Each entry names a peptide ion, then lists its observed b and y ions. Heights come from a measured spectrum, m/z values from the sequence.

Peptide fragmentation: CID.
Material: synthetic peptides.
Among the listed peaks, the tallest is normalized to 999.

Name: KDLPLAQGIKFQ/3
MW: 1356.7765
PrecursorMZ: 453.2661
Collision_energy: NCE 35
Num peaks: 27
147.076 10 y1+
244.129 10 b2+
268.166 40 y4++
284.179 30 b5++
294.145 60 y2+
296.676 90 y5++
319.697 519 b6++
357.213 140 b3+
360.706 599 y6++
383.727 559 b7++
396.224 170 y7++
412.237 320 b8++
422.240 170 y3+
468.779 80 b9++
501.293 140 y9++
532.827 30 b10++
535.324 210 y4+
557.835 10 y10++
567.350 539 b5+
592.345 999 y5+
606.361 110 b11++
615.348 20 y11++
638.387 480 b6+
720.404 90 y6+
766.446 50 b7+
823.467 30 b8+
936.551 10 b9+

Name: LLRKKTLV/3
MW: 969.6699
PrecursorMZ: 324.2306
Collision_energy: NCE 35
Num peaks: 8
118.086 110 y1+
227.175 20 b2+
294.708 10 y5++
370.761 60 b6++
372.758 110 y6++
427.303 999 b7++
429.300 559 y7++
639.466 10 b5+

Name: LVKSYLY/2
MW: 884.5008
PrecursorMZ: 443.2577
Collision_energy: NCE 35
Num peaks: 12
182.081 539 y1+
213.160 280 b2+
214.647 30 b4++
295.165 60 y2+
341.255 20 b3+
352.721 80 b6++
428.287 20 b4+
545.261 20 y4+
591.350 50 b5+
673.356 999 y5+
704.434 999 b6+
772.424 60 y6+